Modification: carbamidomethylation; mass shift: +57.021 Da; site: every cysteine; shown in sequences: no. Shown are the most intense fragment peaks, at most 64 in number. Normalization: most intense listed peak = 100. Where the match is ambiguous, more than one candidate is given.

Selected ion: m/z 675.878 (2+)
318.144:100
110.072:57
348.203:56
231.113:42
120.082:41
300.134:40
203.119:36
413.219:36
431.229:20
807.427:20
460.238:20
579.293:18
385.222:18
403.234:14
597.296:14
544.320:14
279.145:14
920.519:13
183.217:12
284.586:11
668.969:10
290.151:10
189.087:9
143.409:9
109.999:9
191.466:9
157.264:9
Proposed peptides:
  [+26.0157]-FGSLLPIHPVTSG: 90%
Mods: an acetaldehyde adduct on the N-terminus
Protein match: Serine/threonine-protein phosphatase 2A activator (PTPA, Q15257)
Residues: 346-358
Taxon: Homo sapiens
Neutral mass: 1349.741 Da
Annotation: {"110.072": "imm(H)", "120.082": "imm(F)", "189.087": "internal-TS", "203.119": "a2", "231.113": "b2", "290.151": "a3", "300.134": "b3-H2O", "318.144": "b3", "348.203": "internal-PIH", "403.234": "a4", "413.219": "b4-H2O", "431.229": "b4", "460.238": "y5", "544.320": "b5", "579.293": "y6-H2O", "597.296": "y6", "807.427": "y8", "920.519": "y9"}

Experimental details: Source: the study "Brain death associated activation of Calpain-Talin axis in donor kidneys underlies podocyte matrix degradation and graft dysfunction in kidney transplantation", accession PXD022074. Sample organism: Homo sapiens. Digestion: trypsin. Run on Q Exactive HF.